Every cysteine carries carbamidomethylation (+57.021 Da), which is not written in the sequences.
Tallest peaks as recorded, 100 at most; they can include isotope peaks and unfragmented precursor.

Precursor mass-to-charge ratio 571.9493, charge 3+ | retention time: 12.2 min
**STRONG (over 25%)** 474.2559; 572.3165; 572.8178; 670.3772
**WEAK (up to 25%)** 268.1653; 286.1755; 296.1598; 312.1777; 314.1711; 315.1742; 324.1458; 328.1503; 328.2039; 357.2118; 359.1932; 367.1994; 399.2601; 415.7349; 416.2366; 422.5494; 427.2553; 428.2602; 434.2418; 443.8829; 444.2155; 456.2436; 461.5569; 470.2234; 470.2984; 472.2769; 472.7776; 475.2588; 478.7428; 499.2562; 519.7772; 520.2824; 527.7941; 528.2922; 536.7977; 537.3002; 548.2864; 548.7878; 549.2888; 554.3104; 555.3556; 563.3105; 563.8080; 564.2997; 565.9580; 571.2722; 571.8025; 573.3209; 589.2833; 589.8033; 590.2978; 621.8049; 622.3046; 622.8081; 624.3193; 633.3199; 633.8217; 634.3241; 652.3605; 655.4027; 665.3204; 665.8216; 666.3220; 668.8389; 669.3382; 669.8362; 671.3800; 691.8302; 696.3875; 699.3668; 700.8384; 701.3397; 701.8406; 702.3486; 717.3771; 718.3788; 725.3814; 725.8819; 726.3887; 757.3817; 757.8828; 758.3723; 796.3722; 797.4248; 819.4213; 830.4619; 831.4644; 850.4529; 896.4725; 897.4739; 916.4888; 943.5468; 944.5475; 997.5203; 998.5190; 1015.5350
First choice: EALASM[+15.9949]GGNPDRINPR (high)
Modifications: oxidation on M6
Molecular formula: C69H116N24O25S
Monoisotopic mass: 1712.8264 Da
Precursor mass error: -0.2 ppm
Share of listed intensity explained: 27%
Backbone bonds with an ion: 8 of 15
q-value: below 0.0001
Species: Myxococcus xanthus
Peak assignments:
- 286.1755: a3
- 296.1598: b3-H2O
- 314.1711: b3
- 315.1742: b3 isotope
- 328.2039: y5^2+
- 367.1994: b4-H2O
- 434.2418: y7^2+
- 519.7772: y9^2+
- 520.2824: y9^2+ isotope
- 548.2864: y10^2+
- 548.7878: y10^2+ isotope
- 549.2888: y10^2+ 2nd isotope
- 589.8033: y11-CH4SO^2+
- 621.8049: y11^2+
- 622.3046: y11^2+ isotope
- 622.8081: y11^2+ 2nd isotope
- 633.3199: y12-CH4SO^2+
- 633.8217: y12-CH4SO^2+ isotope
- 634.3241: y12-CH4SO^2+ 2nd isotope
- 655.4027: y5
- 665.3204: y12^2+
- 665.8216: y12^2+ isotope
- 666.3220: y12^2+ 2nd isotope
- 668.8389: y13-CH4SO^2+
- 669.3382: y13-CH4SO^2+ isotope
- 669.8362: y13-CH4SO^2+ 2nd isotope
- 691.8302: y13-H2O^2+
- 700.8384: y13^2+
- 701.3397: y13^2+ isotope
- 701.8406: y13^2+ 2nd isotope
- 702.3486: y13^2+ 3rd isotope
- 725.3814: y14-CH4SO^2+
- 725.8819: y14-CH4SO^2+ isotope
- 726.3887: y14-CH4SO^2+ 2nd isotope
- 757.3817: y14^2+
- 757.8828: y14^2+ isotope
- 850.4529: y7-NH3
Probable co-eluting peptide: AELLKDPETK (2+, m/z 572.31): b4 427.2553, y4 474.2559, y5 589.2833, b6 670.3772, y6 717.3771, y7 830.4619, b8 896.4725, y8 943.5468, b9 997.5203

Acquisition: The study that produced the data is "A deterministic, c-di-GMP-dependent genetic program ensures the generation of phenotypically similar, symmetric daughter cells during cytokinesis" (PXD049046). Sampled organism(s): Myxococcus xanthus. Sample conditions: material: cells; treatment: biotin 100 µM and cephalexin 35 µg/ml; time: 4 h; medium: 1% CTT liquid medium; extract: streptavidin enrichment of biotinylated proteins, on-bead tryptic digest. The digesting enzyme was trypsin. Instrument = Orbitrap Exploris 480; fragmentation = HCD.